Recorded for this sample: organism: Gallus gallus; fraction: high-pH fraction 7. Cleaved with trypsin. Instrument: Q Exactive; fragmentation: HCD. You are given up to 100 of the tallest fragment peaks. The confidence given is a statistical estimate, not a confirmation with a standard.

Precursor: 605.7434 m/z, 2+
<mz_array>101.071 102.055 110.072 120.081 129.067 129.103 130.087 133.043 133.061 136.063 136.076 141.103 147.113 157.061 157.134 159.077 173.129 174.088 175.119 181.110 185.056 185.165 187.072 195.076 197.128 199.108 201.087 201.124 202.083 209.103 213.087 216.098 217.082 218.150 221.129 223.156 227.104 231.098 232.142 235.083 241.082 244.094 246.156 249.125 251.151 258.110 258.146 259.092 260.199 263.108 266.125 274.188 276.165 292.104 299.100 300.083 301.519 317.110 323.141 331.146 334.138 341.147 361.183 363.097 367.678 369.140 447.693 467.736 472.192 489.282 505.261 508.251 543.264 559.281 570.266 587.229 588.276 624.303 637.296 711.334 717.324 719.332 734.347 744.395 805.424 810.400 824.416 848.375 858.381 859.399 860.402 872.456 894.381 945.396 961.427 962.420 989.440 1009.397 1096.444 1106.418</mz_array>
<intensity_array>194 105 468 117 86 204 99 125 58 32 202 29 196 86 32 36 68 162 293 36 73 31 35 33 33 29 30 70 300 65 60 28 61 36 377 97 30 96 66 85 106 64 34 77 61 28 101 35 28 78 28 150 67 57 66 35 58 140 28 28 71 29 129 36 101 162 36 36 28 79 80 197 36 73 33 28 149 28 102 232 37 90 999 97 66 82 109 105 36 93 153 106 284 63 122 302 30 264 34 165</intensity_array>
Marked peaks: 102.06 (immonium E); 120.08 (immonium F); 133.04 (immonium C(cam)); 174.09 (a2); 175.12 (y1); 185.06 (b2-NH3); 202.08 (b2); 299.10 (b3-H2O); 300.08 (b3-NH3); 317.11 (b3); 334.14 (int. EFG); 361.18 (y3); 363.10 (int. SDC[+57.0215]); 367.68 (y6++); 447.69 (y7++); 508.25 (y4); 637.30 (y5); 717.32 (y6-NH3); 734.35 (y6); 894.38 (y7); 1009.40 (y8); 1096.44 (y9)
Candidate peptides:
- NSDC[+57.0215]PEFGER	0.99
Mods: carbamidomethylation on C4
Share of listed intensity explained: 36%
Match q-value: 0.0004
Precursor neutral mass: 1209.472 Da
Residues the ladder does not order: G8-E9